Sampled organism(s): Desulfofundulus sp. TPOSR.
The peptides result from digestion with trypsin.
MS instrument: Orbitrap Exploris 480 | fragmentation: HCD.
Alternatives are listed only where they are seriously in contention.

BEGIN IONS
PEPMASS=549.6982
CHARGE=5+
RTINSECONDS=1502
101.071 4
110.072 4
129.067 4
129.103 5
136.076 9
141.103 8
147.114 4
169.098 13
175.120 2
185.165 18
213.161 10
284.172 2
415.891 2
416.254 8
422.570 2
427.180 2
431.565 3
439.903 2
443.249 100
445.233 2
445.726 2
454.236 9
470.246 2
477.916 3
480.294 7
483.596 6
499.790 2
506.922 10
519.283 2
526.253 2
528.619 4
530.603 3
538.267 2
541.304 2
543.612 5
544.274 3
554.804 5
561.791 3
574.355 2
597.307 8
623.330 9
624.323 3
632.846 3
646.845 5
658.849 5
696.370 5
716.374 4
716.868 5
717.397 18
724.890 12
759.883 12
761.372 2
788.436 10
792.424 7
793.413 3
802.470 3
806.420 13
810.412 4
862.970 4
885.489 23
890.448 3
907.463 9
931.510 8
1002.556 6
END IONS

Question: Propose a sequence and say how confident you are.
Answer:
* KLVSYHEAGHAVVGYLLPNTDPVHK - 99%

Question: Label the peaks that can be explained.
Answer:
147.11,y1
284.17,y2
480.29,y4
696.37,y6
810.41,y7
907.46,y8
454.24,y8^2+
561.79,b10^2+
597.31,b11^2+
646.85,b12^2+
431.57,b12^3+
724.89,b14^2+
483.60,b14^3+
806.42,b15^2+
862.97,b16^2+
717.40,b20^3+
129.10,y1-H2O
890.45,y8-NH3
445.23,y8-H2O^2+
445.73,y8-NH3^2+
1002.56,y9-H2O
716.37,b14-NH3^2+
110.07,imm. H
136.08,imm. Y

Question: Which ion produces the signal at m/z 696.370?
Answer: Ion y6 is the peak at m/z 696.370: the last 6 residues (TDPVHK), charge 1+.